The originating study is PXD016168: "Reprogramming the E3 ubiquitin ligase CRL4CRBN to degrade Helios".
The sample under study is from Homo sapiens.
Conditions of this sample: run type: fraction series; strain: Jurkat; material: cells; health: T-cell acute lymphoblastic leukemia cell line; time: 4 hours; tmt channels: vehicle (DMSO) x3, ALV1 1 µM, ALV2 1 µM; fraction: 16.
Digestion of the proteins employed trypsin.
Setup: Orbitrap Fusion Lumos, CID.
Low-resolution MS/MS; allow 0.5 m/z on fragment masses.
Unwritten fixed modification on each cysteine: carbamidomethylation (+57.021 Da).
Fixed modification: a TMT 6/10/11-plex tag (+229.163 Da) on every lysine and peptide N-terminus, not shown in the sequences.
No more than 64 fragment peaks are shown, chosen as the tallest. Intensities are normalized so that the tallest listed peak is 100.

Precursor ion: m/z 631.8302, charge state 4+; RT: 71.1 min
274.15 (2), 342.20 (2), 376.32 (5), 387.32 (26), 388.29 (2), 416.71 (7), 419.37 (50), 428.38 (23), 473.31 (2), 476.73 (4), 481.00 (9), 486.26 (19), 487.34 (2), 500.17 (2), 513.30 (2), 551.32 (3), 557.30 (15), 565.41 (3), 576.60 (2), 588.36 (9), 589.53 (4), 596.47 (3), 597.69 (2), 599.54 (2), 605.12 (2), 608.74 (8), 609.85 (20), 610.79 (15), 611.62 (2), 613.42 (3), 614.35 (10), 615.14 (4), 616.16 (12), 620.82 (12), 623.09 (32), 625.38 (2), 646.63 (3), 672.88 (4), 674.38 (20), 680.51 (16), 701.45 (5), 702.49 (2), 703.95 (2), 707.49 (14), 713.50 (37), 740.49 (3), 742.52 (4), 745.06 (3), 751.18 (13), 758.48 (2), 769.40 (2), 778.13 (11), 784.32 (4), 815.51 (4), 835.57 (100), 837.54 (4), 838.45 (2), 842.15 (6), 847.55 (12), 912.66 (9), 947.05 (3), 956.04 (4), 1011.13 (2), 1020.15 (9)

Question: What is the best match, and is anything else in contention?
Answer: GEQADHFTQTPLDPGSQVLVR
Match confidence: near certain, 99%

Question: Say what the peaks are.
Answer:
mz,ion
387.32,y3
486.26,y4
614.35,y5
701.45,y6
758.48,y7
428.38,y8 2+
672.88,b10 2+
778.13,b12 2+
835.57,b13 2+
912.66,b15 2+
1020.15,b17 2+
596.47,y5-H2O
740.49,y7-H2O
837.54,y8-H2O
487.34,y4 M+1
702.49,y6 M+1
838.45,y8-H2O M+1

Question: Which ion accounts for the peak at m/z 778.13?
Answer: For m/z 778.13, the assignment is b12 2+: the first 12 residues (GEQADHFTQTPL), charge 2+.

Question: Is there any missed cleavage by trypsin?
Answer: No.